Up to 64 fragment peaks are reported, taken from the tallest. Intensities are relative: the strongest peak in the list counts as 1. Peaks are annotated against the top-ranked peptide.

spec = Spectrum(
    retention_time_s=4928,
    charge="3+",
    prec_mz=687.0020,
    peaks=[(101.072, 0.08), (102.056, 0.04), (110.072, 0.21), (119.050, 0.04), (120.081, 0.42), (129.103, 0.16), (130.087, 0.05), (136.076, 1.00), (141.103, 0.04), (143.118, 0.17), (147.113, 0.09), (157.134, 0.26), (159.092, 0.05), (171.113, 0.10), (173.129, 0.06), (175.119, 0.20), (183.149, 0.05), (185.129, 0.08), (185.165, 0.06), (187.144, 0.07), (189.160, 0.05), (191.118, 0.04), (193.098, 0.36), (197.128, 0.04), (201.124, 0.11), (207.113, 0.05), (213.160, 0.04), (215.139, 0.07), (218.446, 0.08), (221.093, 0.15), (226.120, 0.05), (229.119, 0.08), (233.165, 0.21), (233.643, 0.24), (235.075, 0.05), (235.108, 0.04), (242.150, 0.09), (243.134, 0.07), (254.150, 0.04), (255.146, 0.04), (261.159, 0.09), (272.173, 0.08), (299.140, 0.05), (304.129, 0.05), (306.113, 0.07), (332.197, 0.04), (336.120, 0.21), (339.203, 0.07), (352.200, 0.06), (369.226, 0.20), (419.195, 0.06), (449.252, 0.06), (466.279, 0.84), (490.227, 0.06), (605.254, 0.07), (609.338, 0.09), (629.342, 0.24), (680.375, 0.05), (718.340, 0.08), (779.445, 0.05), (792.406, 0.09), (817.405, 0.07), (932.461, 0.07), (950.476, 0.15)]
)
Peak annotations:
imm. E: 102.056
imm. Y: 136.076
int(LG-CO): 143.118
int(AL-CO): 157.134
int(LG): 171.113
int(LS-CO): 173.129
y1: 175.119
int(AL): 185.129
a2: 193.098
int(LS): 201.124
int(LE-CO): 215.139
b2: 221.093
int(DL): 229.119
y4(2+): 233.643
int(SM[Oxidation]): 235.075
int(ALG): 242.150
int(LE): 243.134
y2-NH3: 255.146
y2: 272.173
int(SM[Oxidation]A): 306.113
b3: 336.120
y3-NH3: 352.200
y3: 369.226
int(LSM[Oxidation]A): 419.195
y4-NH3: 449.252
y4: 466.279
y5: 629.342
y6: 792.406
y8-H2O: 932.461
y8: 950.476
Assignment: GYDLELSM[Oxidation]ALGTYYPPPR - 0.99
Chemical formula: C94H139N21O29S | Calculated monoisotopic mass: 2057.9768 Da | Intensity explained: 66% | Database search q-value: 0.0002 | Species: Homo sapiens | Residues the ladder does not order: G1-Y2, L4-L10, G11-T12

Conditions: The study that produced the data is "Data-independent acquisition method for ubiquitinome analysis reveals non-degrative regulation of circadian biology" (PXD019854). Sample organism: Homo sapiens. Recorded for this sample: strain: U2OS; material: cells; treatment: MG132 (proteasome inhibitor); dose: 10 µM; time: 4 h; medium: DMEM with 10% fetal bovine serum; extract: diGly (K-ε-GG) antibody enrichment; fraction: pool P1. The sample was digested using trypsin. Note that the data were acquired on Q Exactive with HCD fragmentation.